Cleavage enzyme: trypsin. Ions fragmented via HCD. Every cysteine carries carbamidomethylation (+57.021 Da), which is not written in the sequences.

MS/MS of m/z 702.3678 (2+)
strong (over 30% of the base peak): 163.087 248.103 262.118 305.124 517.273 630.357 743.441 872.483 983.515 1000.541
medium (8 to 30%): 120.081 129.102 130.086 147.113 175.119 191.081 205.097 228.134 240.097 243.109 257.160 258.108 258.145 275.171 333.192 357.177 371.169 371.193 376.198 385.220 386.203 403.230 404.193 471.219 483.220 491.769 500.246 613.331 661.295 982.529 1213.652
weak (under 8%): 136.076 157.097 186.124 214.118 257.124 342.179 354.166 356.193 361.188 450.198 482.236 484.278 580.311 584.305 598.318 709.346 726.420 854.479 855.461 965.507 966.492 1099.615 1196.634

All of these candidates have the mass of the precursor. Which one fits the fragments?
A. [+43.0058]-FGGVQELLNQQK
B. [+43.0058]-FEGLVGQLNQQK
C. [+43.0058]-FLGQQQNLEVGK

Select A ([+43.0058]-FGGVQELLNQQK).

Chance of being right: 99%
Fragment matches:
ion	m/z
imm F	120.081
y1-H2O	129.102
y1-NH3	130.086
y1	147.113
int GV	157.097
a1	163.087
b1	191.081
int GGV	214.118
int VQ	228.134
int QE-H2O	240.097
int NQ	243.109
b2	248.103
int QQ	257.124
y2-H2O	257.160
int QE	258.108
y2-NH3	258.145
y2	275.171
b3	305.124
int GGVQ	342.179
int LNQ	356.193
int VQE	357.177
int NQQ	371.169
int QEL	371.193
a4	376.198
y3-H2O	385.220
y3-NH3	386.203
y3	403.230
b4	404.193
int QELL	484.278
y8-H2O++	491.769
y4-NH3	500.246
y4	517.273
y5-NH3	613.331
y5	630.357
b6	661.295
y6-NH3	726.420
y6	743.441
y7-H2O	854.479
y7-NH3	855.461
y7	872.483
y8-H2O	982.529
y8-NH3	983.515
y8	1000.541
y9	1099.615
y11-NH3	1196.634
y11	1213.652